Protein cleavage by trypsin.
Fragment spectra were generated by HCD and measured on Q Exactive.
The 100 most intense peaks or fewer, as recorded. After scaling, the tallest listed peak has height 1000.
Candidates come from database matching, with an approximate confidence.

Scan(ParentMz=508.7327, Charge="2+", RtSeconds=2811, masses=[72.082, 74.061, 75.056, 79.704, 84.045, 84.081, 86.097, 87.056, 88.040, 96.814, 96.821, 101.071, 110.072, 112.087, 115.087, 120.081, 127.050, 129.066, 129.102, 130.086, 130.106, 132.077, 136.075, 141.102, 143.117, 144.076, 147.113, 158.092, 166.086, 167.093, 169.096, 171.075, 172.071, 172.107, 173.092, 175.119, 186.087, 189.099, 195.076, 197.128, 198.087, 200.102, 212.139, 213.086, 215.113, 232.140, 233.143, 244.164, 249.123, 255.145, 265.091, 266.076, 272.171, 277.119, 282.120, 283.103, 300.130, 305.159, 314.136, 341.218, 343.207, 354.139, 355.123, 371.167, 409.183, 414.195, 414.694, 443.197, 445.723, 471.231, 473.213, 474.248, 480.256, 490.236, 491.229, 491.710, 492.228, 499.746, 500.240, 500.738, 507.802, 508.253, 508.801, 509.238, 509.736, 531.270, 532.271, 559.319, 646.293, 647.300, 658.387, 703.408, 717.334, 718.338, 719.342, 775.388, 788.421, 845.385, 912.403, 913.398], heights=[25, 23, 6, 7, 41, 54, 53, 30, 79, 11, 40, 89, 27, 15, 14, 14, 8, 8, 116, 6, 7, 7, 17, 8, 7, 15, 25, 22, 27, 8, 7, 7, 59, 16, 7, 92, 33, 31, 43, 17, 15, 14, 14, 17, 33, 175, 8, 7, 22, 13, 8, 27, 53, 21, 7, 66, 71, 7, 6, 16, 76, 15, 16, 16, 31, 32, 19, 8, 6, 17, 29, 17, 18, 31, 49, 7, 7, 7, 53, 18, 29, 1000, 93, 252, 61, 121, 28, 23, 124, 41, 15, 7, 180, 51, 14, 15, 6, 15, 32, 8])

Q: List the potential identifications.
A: NGQADGMAPR (very strong, 99%)

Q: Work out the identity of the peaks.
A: 717.334 is y7, 646.293 is y6, 531.270 is y5, 175.119 is y1, 101.071 is imm Q, 88.040 is imm D, 343.207 is y3, 300.130 is b3, 283.103 is b3-17, 172.071 is b2, 272.171 is y2, 718.338 is y7 iso1, 84.045 is imm Q-17, 647.300 is y6 iso1, 414.195 is y8-18^2, 87.056 is a1, 532.271 is y5 iso1, 158.092 is y1-17, 414.694 is y8-18^2 iso1, 474.248 is y4, 371.167 is b4, 845.385 is y8, 354.139 is b4-17, 144.076 is a2, 112.087 is imm R-17, 719.342 is y7 iso2, 255.145 is y2-17, 443.197 is y9-17^2, 282.120 is b3-18

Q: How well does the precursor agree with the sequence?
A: Since the calculated m/z is 508.7325, the error works out to +0.3 ppm.

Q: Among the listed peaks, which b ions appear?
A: b2, b3 and b4.

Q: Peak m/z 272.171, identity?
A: m/z 272.171 is identified as y2, representing the last 2 residues (PR), charge 1+.